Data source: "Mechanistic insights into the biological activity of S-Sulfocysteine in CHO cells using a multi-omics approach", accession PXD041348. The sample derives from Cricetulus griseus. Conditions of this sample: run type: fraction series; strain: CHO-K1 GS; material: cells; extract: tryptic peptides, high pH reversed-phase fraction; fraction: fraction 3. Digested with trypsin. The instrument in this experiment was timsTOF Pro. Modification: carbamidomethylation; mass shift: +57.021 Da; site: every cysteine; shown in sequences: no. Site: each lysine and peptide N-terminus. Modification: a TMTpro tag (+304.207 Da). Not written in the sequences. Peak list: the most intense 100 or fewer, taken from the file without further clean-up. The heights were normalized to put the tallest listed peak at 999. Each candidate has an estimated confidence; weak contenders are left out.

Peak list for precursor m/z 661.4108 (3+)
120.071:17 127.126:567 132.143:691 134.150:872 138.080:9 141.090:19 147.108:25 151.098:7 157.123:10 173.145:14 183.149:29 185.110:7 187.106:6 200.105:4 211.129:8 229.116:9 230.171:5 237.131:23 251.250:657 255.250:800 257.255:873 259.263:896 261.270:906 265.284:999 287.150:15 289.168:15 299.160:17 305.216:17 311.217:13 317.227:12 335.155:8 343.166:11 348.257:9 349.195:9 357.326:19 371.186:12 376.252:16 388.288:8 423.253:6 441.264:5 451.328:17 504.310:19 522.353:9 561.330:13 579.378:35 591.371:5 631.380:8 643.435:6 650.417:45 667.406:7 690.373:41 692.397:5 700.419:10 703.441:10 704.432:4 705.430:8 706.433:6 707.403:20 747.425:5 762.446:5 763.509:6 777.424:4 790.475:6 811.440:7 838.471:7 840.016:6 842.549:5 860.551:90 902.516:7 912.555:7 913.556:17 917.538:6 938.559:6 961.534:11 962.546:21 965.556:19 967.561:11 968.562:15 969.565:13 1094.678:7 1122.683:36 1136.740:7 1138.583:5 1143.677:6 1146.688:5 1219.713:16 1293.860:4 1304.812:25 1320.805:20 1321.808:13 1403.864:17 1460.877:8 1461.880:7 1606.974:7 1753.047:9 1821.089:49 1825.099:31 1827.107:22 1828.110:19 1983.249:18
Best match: AQGEKPLAGAK
Posterior probability: 90%
Modified residues: only the fixed ones
Chemical formula: C70[13C]21H155N17[15N]6O24
Monoisotopic mass: 1981.2142 Da
Mass error: -1.8 ppm
Explained intensity: 30%
Backbone bonds with an ion: 9 of 10
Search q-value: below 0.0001
Stretches of unproven order: A10-K11
Fragment ions:
522.35 → y2
579.38 → y3
650.42 → y4
763.51 → y5
860.55 → y6
1606.97 → y10
376.25 → b1
504.31 → b2
561.33 → b3
690.37 → b4
1122.68 → b5
1219.71 → b6
1403.86 → b8
1460.88 → b9
348.26 → a1
1094.68 → a5
305.22 → cleaved tag
127.13 → reporter ion
132.14 → reporter ion
134.15 → reporter ion
1461.88 → b9 isotope